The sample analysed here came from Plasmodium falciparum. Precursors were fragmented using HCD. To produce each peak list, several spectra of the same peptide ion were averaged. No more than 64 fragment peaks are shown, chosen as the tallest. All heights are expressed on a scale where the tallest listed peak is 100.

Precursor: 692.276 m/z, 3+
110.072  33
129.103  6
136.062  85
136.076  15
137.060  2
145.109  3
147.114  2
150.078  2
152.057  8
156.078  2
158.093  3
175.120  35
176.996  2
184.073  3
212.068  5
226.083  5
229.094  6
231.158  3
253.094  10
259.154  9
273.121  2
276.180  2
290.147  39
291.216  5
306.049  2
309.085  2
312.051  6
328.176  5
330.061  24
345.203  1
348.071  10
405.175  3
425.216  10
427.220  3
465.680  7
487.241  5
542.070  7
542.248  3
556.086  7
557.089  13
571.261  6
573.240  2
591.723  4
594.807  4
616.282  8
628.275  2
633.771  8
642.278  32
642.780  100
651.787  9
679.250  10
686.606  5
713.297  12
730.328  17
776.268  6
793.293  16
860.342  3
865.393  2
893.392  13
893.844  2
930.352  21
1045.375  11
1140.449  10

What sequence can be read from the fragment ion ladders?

Precursor at m/z 692.276 and 3+, hence neutral mass 2073.806 Da.

y series, C-terminal residue first, counted from water plus a proton (19.018):
y1 175.120: +156.102 = R
y2 290.147: +115.027 = D
y3 405.175: +115.028 = D
y? 679.250: +274.075 = an unassigned stretch
y? 793.293: +114.043 = N
y? 930.352: +137.059 = H
y? 1045.375: +115.023 = D
Beyond the last y ion, up to the whole peptide (MH+): 1029.44 = an unassigned stretch

b series from the N-terminal end, starting value H+ (1.007):
b1 259.154: +258.147 = N with the terminal +144.10
b3 487.241: +228.087 = a gap that may be M + P, or N + N (this step gives no order)
b4 616.282: +129.041 = E
b5 730.328: +114.046 = N
b6 893.392: +163.064 = Y

Across the two ladders, b 893.392 to the complement of y 1045.375: 137.05 = H

Partial sequence: [iTRAQ4plex]-N<228.087>ENYHDHN<274.075>DDR.

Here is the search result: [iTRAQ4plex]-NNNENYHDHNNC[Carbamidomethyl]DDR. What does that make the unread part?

228.087: NN, 228.086 by calculation
274.075: NC[Carbamidomethyl], 274.074 by calculation
Calculated mass 2073.807 Da; observed 2073.806 Da.

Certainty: 0.99
Peak labels: 175.120 -> y1 | 290.147 -> y2 | 405.175 -> y3 | 679.250 -> y5 | 793.293 -> y6 | 930.352 -> y7 | 465.680 -> y7++ | 1045.375 -> y8 | 591.723 -> y9++ | 259.154 -> b1 | 487.241 -> b3 | 616.282 -> b4 | 730.328 -> b5 | 893.392 -> b6 | 573.240 -> b8++ | 158.093 -> y1-NH3 | 273.121 -> y2-NH3 | 776.268 -> y6-NH3 | 713.297 -> b5-NH3 | 231.158 -> a1 | 345.203 -> a2 | 865.393 -> a6 | 686.606 -> precursor-NH3+++ | 229.094 -> int NN | 253.094 -> int HD | 110.072 -> imm(H) | 136.076 -> imm(Y) | 145.109 -> tag ion